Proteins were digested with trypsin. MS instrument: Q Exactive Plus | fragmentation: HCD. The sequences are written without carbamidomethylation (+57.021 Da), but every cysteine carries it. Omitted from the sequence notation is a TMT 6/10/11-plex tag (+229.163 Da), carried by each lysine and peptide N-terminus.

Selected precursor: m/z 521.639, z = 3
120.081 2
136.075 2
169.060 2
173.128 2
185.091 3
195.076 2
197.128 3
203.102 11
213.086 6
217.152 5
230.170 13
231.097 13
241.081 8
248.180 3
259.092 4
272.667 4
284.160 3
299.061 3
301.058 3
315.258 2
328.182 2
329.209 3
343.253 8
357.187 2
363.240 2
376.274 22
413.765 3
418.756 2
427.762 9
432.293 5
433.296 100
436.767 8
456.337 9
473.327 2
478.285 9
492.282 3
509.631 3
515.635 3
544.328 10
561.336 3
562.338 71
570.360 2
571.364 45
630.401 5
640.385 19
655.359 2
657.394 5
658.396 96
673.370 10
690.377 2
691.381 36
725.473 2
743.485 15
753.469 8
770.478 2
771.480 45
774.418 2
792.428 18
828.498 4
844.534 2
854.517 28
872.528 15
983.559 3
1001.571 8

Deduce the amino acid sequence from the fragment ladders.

Precursor m/z 521.639 at 3+ works out to 1561.895 Da neutral mass.

The y ladder begins at 19.018 (water plus a proton) and is read from the C-terminus:
y1 376.274: +357.256 = K(+229.16)
y2 433.296: +57.022 = G
y3 562.338: +129.042 = E
y4 691.381: +129.043 = E
y5 792.428: +101.047 = T
Subtracting the last y ion from MH+: 770.47 = an unread stretch

b series, read from the N-terminus, starting from a proton (1.007):
b1 343.253: +342.246 = L/I with the terminal +229.16
b2 456.337: +113.084 = L/I
b3 571.364: +115.027 = D
b4 658.396: +87.032 = S
b5 771.480: +113.084 = L/I
b6 872.528: +101.048 = T
b7 1001.571: +129.043 = E
The whole peptide (MH+ - H2O) lies 543.32 above the last b ion, matching a gap (could be K(+229.16) + W, in either order)

Peptide match LIDSLTEEGK; calc. mass 1561.897 Da. The masses do not tell L from I, so that choice is not read from the ladders.

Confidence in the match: very high, 99%
Ions assigned:
* 203.102 = internal TE-CO
* 213.086 = internal TE-H2O
* 217.152 = y2++
* 230.170 = tag ion
* 231.097 = internal TE
* 241.081 = internal EE-H2O
* 259.092 = internal EE
* 272.667 = y3-H2O++
* 315.258 = a1+
* 343.253 = b1+
* 376.274 = y1+
* 433.296 = y2+
* 456.337 = b2+
* 515.635 = parent-H2O+++
* 544.328 = y3-H2O+
* 562.338 = y3+
* 571.364 = b3+
* 630.401 = a4+
* 640.385 = b4-H2O+
* 658.396 = b4+
* 673.370 = y4-H2O+
* 691.381 = y4+
* 743.485 = a5+
* 753.469 = b5-H2O+
* 771.480 = b5+
* 774.418 = y5-H2O+
* 792.428 = y5+
* 844.534 = a6+
* 854.517 = b6-H2O+
* 872.528 = b6+
* 983.559 = b7-H2O+
* 1001.571 = b7+